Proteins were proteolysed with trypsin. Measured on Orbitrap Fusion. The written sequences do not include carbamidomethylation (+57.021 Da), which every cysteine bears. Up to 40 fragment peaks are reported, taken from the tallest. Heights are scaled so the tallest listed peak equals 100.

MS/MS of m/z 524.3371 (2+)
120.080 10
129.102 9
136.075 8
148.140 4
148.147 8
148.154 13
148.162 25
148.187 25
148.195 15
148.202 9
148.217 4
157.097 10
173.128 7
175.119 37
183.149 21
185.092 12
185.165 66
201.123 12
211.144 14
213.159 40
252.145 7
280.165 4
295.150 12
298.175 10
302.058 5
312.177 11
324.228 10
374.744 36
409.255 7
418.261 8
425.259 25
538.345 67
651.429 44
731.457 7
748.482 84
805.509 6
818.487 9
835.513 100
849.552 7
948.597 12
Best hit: VLSPLLLHR (very strong)
PTMs: none | Theoretical neutral mass: 1046.6600 Da | Cleavages seen: 8 of 8 | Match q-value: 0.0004
Peak annotations:
y1 175.119
y2 312.177
y3 425.259
y4 538.345
y5 651.429
y6 748.482
y6 2+ 374.744
y7 835.513
y7 2+ 418.261
y8 948.597
b2 213.159
y2-NH3 295.150
y6-NH3 731.457
y7-NH3 818.487
y7-H2O 2+ 409.255
a2 185.165
internal SP-CO 157.097
internal LS-CO 173.128
internal PL-CO 183.149
internal SP 185.092
internal LS 201.123
internal PL 211.144
internal LSP-H2O 280.165
internal LSP 298.175
internal PLL 324.228